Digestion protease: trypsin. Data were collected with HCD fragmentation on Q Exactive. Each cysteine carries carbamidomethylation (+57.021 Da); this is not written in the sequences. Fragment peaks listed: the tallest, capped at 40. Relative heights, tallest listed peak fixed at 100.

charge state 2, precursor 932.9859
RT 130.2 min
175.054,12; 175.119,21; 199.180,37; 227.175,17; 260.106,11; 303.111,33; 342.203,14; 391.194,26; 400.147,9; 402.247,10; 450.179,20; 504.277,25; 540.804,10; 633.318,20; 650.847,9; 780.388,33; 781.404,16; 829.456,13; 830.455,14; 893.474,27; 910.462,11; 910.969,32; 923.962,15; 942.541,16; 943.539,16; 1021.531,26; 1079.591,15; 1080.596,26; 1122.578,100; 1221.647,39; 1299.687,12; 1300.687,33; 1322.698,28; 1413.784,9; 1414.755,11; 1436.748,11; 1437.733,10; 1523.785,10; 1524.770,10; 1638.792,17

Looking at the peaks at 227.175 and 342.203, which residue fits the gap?
The match is aspartate (D): gap 115.028, residue mass 115.027.

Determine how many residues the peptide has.
Number of residues: 16.

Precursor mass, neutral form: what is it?
That works out to 1863.957 Da: (m/z − 1.00728) × 2.

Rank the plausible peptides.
{"LLDSNTVTQLFELSER": "99%"}

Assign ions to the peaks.
y9 1122.578; y10 1221.647; a2 199.180; y6 780.388; y11 1322.698; y7 893.474; y8 1021.531; y3 391.194; y4 504.277; y1 175.119; y5 633.318; y14 1638.792; b2 227.175; b3 342.203; y12 1436.748

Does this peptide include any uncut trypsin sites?
Zero missed sites.